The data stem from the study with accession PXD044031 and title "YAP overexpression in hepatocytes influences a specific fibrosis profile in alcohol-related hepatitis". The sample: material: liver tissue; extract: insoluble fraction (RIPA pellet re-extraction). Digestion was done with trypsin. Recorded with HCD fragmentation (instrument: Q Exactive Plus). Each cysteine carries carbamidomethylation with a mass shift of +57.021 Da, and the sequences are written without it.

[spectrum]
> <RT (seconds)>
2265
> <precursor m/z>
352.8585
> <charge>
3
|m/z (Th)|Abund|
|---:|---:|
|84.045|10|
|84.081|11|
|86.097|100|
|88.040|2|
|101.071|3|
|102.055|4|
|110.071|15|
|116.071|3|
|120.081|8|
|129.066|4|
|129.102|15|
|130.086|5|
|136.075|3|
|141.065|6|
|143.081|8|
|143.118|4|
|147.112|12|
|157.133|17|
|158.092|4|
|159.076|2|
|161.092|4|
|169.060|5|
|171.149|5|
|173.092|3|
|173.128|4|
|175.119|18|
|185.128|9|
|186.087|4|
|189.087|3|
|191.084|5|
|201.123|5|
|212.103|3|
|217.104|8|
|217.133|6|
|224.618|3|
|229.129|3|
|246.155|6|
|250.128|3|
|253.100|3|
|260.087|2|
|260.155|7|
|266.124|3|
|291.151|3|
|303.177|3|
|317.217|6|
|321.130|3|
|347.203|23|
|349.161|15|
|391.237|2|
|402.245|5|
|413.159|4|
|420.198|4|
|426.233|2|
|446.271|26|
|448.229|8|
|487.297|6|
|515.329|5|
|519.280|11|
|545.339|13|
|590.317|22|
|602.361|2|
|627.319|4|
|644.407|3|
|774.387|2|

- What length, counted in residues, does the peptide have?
  Length: 10 residues.

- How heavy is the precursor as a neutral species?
  (m/z − 1.00728) × 3 = 1055.554 Da.

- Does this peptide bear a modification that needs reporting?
  Yes, it bears oxidation on M1.

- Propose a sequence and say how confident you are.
  M[+15.9949]GAHVVVTAR - 0.99

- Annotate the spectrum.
  175.119 y1; 246.155 y2; 347.203 y3; 446.271 y4; 545.339 y5; 644.407 y6; 391.237 y7 2+; 413.159 b4; 158.092 y1-NH3; 229.129 y2-NH3; 141.065 b2-CH4SO; 212.103 b3-CH4SO; 349.161 b4-CH4SO; 448.229 b5-CH4SO; 266.124 internal GAH; 110.071 immonium H

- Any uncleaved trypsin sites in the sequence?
  None present.